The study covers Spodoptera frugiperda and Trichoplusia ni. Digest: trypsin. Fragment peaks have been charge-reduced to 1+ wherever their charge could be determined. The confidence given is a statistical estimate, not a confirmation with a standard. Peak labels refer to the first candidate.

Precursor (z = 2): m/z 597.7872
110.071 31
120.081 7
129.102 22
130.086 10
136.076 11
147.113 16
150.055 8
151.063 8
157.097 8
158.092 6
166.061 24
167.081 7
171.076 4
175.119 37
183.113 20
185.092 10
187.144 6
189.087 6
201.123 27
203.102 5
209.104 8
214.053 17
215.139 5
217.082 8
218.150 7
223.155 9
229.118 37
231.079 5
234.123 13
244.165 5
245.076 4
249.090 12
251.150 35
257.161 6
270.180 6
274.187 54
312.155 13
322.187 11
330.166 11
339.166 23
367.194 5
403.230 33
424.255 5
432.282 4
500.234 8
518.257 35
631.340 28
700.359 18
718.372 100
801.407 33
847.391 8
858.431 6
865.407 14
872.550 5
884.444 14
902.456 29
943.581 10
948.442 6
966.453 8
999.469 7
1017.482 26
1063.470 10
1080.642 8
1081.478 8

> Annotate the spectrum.
- 175.119: y1 +R
- 274.187: y2 +V
- 403.230: y3 +E
- 518.257: y4 +D
- 631.340: y5 +L
- 718.372: y6 +S
- 865.407: y7 +M[Oxidation]
- 966.453: y8 +T
- 1081.478: y9 +D
- 229.118: b2 +LD
- 330.166: b3 +T
- 158.092: y1-NH3
- 257.161: y2-NH3
- 700.359: y6-H2O
- 801.407: y7-CH4SO
- 847.391: y7-H2O
- 902.456: y8-CH4SO
- 948.442: y8-H2O
- 1017.482: y9-CH4SO
- 1063.470: y9-H2O
- 312.155: b3-H2O
- 500.234: b5-CH4SO
- 201.123: a2
- 189.087: int DT-CO
- 217.082: int DT
- 231.079: int TM[Oxidation]-H2O
- 245.076: int DE
- 249.090: int TM[Oxidation]

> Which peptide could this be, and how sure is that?
- LDTM[Oxidation]SLDEVR - 99%

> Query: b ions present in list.
b2 and b3.

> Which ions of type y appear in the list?
y1, y2, y3, y4, y5, y6, y7, y8 and y9.

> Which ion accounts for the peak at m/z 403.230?
m/z 403.230 is assigned as y3, that is, the last 3 residues (EVR), charge 1+.